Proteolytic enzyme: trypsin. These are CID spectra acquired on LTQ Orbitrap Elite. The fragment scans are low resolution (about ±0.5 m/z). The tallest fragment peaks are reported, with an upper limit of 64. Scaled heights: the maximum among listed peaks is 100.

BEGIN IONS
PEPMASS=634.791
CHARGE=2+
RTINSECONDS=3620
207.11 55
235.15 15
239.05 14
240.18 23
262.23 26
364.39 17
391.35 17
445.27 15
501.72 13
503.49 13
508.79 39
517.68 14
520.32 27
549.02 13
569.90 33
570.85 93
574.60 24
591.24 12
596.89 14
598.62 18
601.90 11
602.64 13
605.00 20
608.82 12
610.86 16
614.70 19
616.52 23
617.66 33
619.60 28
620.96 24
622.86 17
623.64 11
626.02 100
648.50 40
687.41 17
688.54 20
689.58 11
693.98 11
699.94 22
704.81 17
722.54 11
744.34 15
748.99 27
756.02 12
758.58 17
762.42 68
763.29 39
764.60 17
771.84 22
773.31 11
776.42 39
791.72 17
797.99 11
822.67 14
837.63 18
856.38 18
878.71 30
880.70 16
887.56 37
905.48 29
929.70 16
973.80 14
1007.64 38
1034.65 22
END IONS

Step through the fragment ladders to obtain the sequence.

The precursor ion (m/z 634.791, charge 2+) has a neutral mass of 1267.567 Da.

For the y series, read from the C-terminus and start from water plus a proton (19.018):
y2 262.23: +243.21 = perhaps D + K/Q, or E + N, or G + W, or R + S (order unknown)
y3 391.35: +129.12 = E
y4 520.32: +128.97 = E
y5 648.50: +128.18 = K/Q
y6 776.42: +127.92 = K/Q
y7 905.48: +129.06 = E
y8 1034.65: +129.17 = E
Gap between the last y ion and the whole peptide (MH+): 233.92 = perhaps A + Y, or F + S, or H + P, or M(+15.99) + S (order unknown)

Stepping through the b ions from the N-terminus, beginning from a proton (1.007):
b2 235.15: +234.14 = perhaps A + Y, or F + S, or H + P, or M(+15.99) + S (order unknown)
b3 364.39: +129.24 = E
b? 1007.64: +643.25 = a stretch that the mass alone does not identify
Delta mass, final b ion to full peptide (MH+ minus water): 242.92 = perhaps D + K/Q, or E + N, or G + W, or R + S (order unknown)

Putting the steps together: [234.14]EE(K/Q)(K/Q)EE[243.21]. This is not a full sequence.

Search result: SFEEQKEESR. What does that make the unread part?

234.14: SF, 234.100 by calculation
243.21: SR, 243.133 by calculation
Calculated mass 1267.568 Da; observed 1267.567 Da.

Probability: 99%
Peaks accounted for:
- 262.23: y2
- 391.35: y3
- 520.32: y4
- 648.50: y5
- 776.42: y6
- 905.48: y7
- 1034.65: y8
- 235.15: b2
- 364.39: b3
- 1007.64: b8
- 207.11: a2
- 626.02: parent-H2O(2+)